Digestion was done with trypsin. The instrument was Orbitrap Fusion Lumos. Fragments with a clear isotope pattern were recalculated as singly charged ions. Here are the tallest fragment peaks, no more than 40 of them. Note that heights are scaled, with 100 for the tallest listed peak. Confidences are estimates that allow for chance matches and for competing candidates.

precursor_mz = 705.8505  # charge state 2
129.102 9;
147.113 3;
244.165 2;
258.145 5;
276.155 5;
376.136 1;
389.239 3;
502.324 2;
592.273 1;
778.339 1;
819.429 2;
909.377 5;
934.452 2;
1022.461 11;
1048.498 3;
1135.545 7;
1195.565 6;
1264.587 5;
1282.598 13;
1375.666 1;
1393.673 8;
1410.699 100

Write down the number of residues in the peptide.
Residues: 12.

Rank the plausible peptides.
* KSFNDDAMLIEK 99%

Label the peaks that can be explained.
y1 = 147.11; y2 = 276.16; y3 = 389.24; y4 = 502.32; y7 = 819.43; y8 = 934.45; y9 = 1048.50; y10 = 1195.57; y11 = 1282.60; b5 = 592.27; b7 = 778.34; b8 = 909.38; b9 = 1022.46; b10 = 1135.55; b11 = 1264.59; y1-H2O = 129.10; y2-H2O = 258.15; precursor = 1410.70

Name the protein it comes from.
Methylcrotonoyl-CoA carboxylase subunit alpha, mitochondrial (MCCC1, Q96RQ3), residues 237 to 248.

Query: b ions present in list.
b5, b7, b8, b9, b10 and b11.

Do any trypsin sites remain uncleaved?
After K1; 1 in total.

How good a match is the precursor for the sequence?
Computed m/z 705.8503, giving +0.3 ppm error.